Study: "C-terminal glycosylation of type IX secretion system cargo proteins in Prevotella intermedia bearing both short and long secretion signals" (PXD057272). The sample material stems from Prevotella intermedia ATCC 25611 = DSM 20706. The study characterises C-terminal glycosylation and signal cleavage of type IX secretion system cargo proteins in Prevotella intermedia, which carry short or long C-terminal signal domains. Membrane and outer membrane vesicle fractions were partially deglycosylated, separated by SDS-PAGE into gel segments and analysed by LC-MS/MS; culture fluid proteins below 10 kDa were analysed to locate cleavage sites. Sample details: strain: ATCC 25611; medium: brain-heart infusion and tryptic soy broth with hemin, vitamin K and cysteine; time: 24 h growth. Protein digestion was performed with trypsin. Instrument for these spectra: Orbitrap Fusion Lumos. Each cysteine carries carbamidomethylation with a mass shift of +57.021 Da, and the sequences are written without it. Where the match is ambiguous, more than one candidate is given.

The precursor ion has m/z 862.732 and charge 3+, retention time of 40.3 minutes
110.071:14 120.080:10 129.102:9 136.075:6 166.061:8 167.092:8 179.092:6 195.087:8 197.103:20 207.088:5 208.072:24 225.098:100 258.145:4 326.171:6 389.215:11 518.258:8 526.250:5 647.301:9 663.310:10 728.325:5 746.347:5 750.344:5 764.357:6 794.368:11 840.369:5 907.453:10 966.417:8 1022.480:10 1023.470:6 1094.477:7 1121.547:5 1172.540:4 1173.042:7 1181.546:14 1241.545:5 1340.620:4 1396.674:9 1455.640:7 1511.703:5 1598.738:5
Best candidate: SHPLDAEHTSN(+0.98)GAFVDLFEENQK [98%]
Monoisotopic mass: 2585.1670 Da | Share of listed intensity explained: 73% | Cleavages seen: 12 of 22 | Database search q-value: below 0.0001 | Stretches of unproven order: S1-H2, P3-E7, H8-T9, G12-F14, N21-K23
Marked peaks:
mz,ion
110.071,immonium H
120.080,immonium F
129.102,y1-H2O
197.103,a2
207.088,b2-H2O
225.098,b2
258.145,y2-NH3
326.171,internal PLD
389.215,y3
518.258,y4
526.250,internal PLDAE
647.301,y5
663.310,internal PLDAEH
750.344,b7
794.368,y6
840.369,b16++
907.453,y7
1022.480,y8
1121.547,y9
1172.540,y21-H2O++
1173.042,y21-NH3++
1181.546,y21++
1396.674,y12
1511.703,y13
1598.738,y14